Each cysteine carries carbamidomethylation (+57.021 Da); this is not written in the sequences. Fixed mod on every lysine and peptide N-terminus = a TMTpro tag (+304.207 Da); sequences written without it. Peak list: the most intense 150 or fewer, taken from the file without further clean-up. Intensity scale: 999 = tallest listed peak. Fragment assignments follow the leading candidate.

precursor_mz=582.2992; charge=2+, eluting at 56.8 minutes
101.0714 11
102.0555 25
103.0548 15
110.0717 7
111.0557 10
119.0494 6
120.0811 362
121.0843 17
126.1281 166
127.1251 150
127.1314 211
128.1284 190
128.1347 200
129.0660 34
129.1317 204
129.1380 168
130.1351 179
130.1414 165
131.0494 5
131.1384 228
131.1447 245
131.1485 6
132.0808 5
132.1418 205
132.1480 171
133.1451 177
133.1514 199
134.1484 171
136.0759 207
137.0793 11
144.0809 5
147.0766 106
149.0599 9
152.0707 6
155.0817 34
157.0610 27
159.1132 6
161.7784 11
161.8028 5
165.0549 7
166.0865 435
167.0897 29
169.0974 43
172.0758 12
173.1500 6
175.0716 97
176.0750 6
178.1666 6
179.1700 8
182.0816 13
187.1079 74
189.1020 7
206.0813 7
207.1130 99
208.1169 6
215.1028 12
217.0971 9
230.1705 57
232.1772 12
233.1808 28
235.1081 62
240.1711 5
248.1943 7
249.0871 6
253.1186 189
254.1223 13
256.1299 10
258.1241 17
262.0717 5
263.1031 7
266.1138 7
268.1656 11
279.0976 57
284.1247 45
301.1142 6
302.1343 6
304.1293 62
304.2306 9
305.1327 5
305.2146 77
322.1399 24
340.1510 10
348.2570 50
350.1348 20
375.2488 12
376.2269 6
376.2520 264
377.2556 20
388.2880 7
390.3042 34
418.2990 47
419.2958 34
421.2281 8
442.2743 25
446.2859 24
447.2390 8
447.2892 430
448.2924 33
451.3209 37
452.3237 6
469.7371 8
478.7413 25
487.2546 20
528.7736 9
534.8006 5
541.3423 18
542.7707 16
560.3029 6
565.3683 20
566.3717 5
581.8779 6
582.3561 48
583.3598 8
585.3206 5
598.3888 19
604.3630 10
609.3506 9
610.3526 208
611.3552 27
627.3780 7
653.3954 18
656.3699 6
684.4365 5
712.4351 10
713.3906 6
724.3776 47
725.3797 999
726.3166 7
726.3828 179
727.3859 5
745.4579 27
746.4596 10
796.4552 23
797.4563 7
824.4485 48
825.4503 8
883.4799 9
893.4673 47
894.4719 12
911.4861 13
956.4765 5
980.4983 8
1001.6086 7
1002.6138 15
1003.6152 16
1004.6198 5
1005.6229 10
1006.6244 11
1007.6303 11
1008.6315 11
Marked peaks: 120.08 (F immonium), 121.08 (F immonium 13C), 126.13 (tag reporter), 127.13 (tag reporter), 127.13 (tag reporter), 128.13 (tag reporter), 128.13 (tag reporter), 129.13 (tag reporter), 129.14 (tag reporter), 130.14 (tag reporter), 130.14 (tag reporter), 131.14 (tag reporter), 131.14 (tag reporter), 131.15 (tag reporter), 132.14 (tag reporter), 132.15 (tag reporter), 133.15 (tag reporter), 133.15 (tag reporter), 134.15 (tag reporter), 136.08 (Y immonium), 137.08 (Y immonium 13C), 147.08 (internal SS-CO), 157.06 (internal SS-H2O), 159.11 (internal VS-CO), 166.09 (y1), 167.09 (y1 13C), 169.10 (internal VS-H2O), 175.07 (internal SS), 176.08 (internal SS 13C), 187.11 (internal VS), 215.10 (internal DV), 235.11 (y2-H2O), 253.12 (y2), 254.12 (y2 13C), 279.10 (internal YD), 284.12 (internal DVS-H2O), 302.13 (internal DVS), 305.21 (cleaved tag), 322.14 (y3-H2O), 340.15 (y3), 348.26 (a1), 350.13 (internal AYD), 376.25 (b1), 377.26 (b1 13C), 419.30 (a2), 447.29 (b2), 448.29 (b2 13C), 610.35 (b3), 611.36 (b3 13C), 725.38 (b4), 726.38 (b4 13C), 727.39 (b4 13C2), 796.46 (a5), 797.46 (a5 13C), 824.45 (b5), 825.45 (b5 13C), 883.48 (a6), 893.47 (b6-H2O), 894.47 (b6-H2O 13C), 911.49 (b6), 980.50 (b7-H2O)
Proposed peptide: AAYDVSSF
Assignment confidence: near certain
Molecular formula: C47[13C]7H79N9[15N]2O17
Calculated mass: 1162.5831 Da
Share of listed intensity explained: 85%
Backbone bonds with an ion: 7 of 7
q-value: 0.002
Protein: Synaptobrevin homolog YKT6 (YKT6, O15498)
Protein positions: 21-28
Species: Homo sapiens
Order not fixed by the main ion series: none

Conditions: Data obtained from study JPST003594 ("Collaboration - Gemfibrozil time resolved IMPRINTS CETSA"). The biological material was derived from Homo sapiens. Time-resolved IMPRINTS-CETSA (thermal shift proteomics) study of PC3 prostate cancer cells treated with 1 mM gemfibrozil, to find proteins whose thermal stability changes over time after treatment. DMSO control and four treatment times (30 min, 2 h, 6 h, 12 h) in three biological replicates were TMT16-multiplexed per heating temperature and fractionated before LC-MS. Cleaved with trypsin. Recorded with HCD fragmentation (instrument: Q Exactive).